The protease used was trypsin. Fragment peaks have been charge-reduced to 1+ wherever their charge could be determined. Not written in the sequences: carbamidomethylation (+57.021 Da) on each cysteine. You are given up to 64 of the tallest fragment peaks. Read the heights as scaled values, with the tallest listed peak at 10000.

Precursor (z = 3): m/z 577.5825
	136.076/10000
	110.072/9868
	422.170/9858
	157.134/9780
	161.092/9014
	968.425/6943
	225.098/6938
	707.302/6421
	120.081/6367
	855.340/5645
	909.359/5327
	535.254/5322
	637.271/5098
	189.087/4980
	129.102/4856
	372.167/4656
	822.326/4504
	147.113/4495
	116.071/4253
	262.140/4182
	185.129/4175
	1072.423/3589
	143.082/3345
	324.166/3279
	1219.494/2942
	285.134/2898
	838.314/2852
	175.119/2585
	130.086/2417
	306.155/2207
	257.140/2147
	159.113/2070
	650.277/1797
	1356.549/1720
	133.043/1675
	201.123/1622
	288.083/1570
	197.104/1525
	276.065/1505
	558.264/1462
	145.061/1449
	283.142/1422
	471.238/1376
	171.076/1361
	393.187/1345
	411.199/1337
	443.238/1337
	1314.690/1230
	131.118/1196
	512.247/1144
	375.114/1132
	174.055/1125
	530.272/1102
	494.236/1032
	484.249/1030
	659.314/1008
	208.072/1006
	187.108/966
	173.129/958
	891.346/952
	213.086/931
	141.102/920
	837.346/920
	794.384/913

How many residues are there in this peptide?
It has 15 residues.

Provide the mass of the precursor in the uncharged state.
Evaluating 3 × (m/z − 1.00728) gives 1729.726 Da.

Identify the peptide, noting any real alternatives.
TSVSHFYSN(+0.98)GDICDK
Reliability: high, 99%

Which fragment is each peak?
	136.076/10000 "immonium Y"
	110.072/9868 "immonium H"
	422.170/9858 "y3"
	157.134/9780 "unknown"
	161.092/9014 "a2"
	968.425/6943 "unknown"
	225.098/6938 "int SH"
	707.302/6421 "y6"
	120.081/6367 "immonium F"
	855.340/5645 "unknown"
	909.359/5327 "y8"
	535.254/5322 "y4"
	637.271/5098 "unknown"
	189.087/4980 "b2"
	129.102/4856 "y1-18"
	372.167/4656 "int SHF"
	822.326/4504 "y7"
	147.113/4495 "y1"
	116.071/4253 "unknown"
	262.140/4182 "y2"
	185.129/4175 "unknown"
	1072.423/3589 "y9"
	143.082/3345 "unknown"
	324.166/3279 "int VSH"
	1219.494/2942 "y10"
	285.134/2898 "int HF"
	838.314/2852 "unknown"
	175.119/2585 "unknown"
	130.086/2417 "y1-17"
	306.155/2207 "int VSH-18"
	257.140/2147 "int HF-28"
	159.113/2070 "int SV-28"
	650.277/1797 "y5"
	1356.549/1720 "y11"
	133.043/1675 "immonium C(cam)"
	201.123/1622 "unknown"
	288.083/1570 "int N(+0.98)GD"
	197.104/1525 "int SH-28"
	276.065/1505 "int CD"
	558.264/1462 "unknown"
	145.061/1449 "unknown"
	283.142/1422 "unknown"
	471.238/1376 "int VSHF"
	171.076/1361 "b2-18"
	393.187/1345 "unknown"
	411.199/1337 "int SVSH"
	443.238/1337 "unknown"
	1314.690/1230 "unknown"
	131.118/1196 "unknown"
	512.247/1144 "b5"
	375.114/1132 "int SN(+0.98)GD"
	174.055/1125 "unknown"
	530.272/1102 "unknown"
	494.236/1032 "b5-18"
	484.249/1030 "a5"
	659.314/1008 "b6"
	208.072/1006 "unknown"
	187.108/966 "int SV"
	173.129/958 "unknown"
	891.346/952 "y8-18"
	213.086/931 "unknown"
	141.102/920 "unknown"
	837.346/920 "unknown"
	794.384/913 "unknown"

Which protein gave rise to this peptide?
Endoplasmic reticulum lectin 1 (LOC118265497, A0A9R0CZ28, Spodoptera frugiperda), residues 427 to 441; the same sequence is also encoded elsewhere (other genes: 2).

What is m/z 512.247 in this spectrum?
m/z 512.247 = b5; the first 5 residues (TSVSH), charge 1+.

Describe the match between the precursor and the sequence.
By calculation the m/z is 577.5824, which means an error of +0.2 ppm.

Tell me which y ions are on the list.
y1, y2, y3, y4, y5, y6, y7, y8, y9, y10 and y11.